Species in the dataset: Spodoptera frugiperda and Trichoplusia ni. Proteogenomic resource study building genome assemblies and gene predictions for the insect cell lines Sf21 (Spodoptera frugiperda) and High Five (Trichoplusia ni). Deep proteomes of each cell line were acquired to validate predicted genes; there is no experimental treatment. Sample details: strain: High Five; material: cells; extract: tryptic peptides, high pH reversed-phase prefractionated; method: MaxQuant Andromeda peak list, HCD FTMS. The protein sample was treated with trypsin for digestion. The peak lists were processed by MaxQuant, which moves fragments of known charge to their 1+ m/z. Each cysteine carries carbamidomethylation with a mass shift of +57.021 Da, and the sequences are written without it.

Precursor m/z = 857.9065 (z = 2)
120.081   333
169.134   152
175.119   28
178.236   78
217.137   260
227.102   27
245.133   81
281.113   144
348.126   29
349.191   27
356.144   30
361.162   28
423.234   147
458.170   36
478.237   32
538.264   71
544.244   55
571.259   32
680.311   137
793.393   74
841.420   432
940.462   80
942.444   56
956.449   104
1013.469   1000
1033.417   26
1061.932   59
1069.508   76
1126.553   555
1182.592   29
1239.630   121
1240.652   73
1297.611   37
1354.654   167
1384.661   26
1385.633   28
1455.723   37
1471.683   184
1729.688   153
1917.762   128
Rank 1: AGMTDLLGDGFVDTFR
How sure: 0.99
Elemental formula: C75H115N19O25S
Theoretical neutral mass: 1713.8032 Da
Precursor error: -2.8 ppm
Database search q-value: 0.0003
Protein's organism: Trichoplusia ni
Neutral mass: 1713.798 Da
Order not fixed by the main ion series: A1-M3, G10-V12, T14-F15
Explained peaks:
175.119,y1
423.234,y3
538.264,y4
841.420,y7
956.449,y8
1013.469,y9
1126.553,y10
1239.630,y11
1354.654,y12
1455.723,y13
458.170,b5-H2O
571.259,b6-H2O
120.081,immonium F